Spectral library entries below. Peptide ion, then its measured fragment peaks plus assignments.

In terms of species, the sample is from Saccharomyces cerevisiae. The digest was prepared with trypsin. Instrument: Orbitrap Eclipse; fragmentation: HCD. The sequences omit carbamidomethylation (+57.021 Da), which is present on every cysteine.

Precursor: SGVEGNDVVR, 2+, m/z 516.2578
(173.128) 3
(175.118) 12 <y1>
(181.641) 3
(199.071) 2
(199.108) 7
(199.180) 15
(200.139) 2
(201.123) 5 <int(VE-CO)>
(216.137) 2 <a3>
(217.081) 3
(226.118) 2 <b3-H2O>
(227.175) 4
(228.135) 2
(229.117) 6 <int(VE)>
(244.129) 14 <b3>
(245.077) 2
(274.187) 6 <y2>
(286.139) 2 <int(GVE)>
(301.128) 3
(312.177) 2
(333.188) 2
(353.110) 2
(371.118) 2
(373.171) 2 <b4>
(373.255) 8 <y3>
(383.214) 8
(394.213) 3
(398.129) 3
(400.709) 2
(434.728) 5
(444.229) 3 <y8(2+)>
(462.231) 3
(469.209) 2
(488.284) 4 <y4>
(489.281) 2
(496.301) 5
(497.297) 2
(498.234) 2
(507.245) 7
(570.291) 2
(571.314) 2
(577.254) 4
(602.323) 8 <y5>
(642.324) 2 <y6-NH3>
(643.368) 3
(659.345) 76 <y6>
(692.288) 6
(698.349) 3
(700.372) 2
(731.397) 2
(756.370) 2
(770.375) 15 <y7-H2O>
(771.369) 6
(787.412) 5
(788.387) 100 <y7>
(790.378) 5
(800.412) 2
(806.326) 36
(832.406) 2
(887.455) 6 <y8>
(902.403) 3
(919.406) 7
(930.370) 2
(944.473) 2 <y9>
Est. probability: 99%

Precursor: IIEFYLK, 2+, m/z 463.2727
(175.117) 6
(181.632) 7
(191.116) 10
(199.179) 24 <a2>
(200.138) 3
(201.122) 9
(217.096) 7
(227.174) 3 <b2>
(229.117) 7
(231.111) 12
(235.106) 15
(242.184) 5 <y2-H2O>
(247.110) 8
(249.123) 3
(256.145) 3
(259.108) 3
(260.195) 34 <y2>
(263.101) 22
(275.105) 11
(277.116) 7
(283.142) 3
(284.137) 4
(290.144) 10
(298.138) 3
(328.160) 8
(376.186) 13
(383.207) 3
(384.703) 4
(390.132) 20
(390.193) 3
(398.698) 9
(405.170) 3
(411.222) 4
(421.210) 32
(423.262) 4 <y3>
(430.264) 8
(440.181) 8
(445.207) 7
(446.760) 3
(470.332) 3
(488.175) 5
(503.216) 4
(509.206) 5
(518.255) 8
(534.294) 65
(537.199) 9
(543.348) 4
(556.772) 4
(559.283) 3
(570.324) 7 <y4>
(601.255) 4
(601.386) 5
(622.293) 3
(631.311) 3
(642.418) 6
(649.321) 100
(655.314) 9
(681.358) 7 <y5-H2O>
(696.359) 4
(699.369) 29 <y5>
(768.394) 5
(796.389) 75
(812.452) 17 <y6>
(828.493) 6
Est. probability: 99%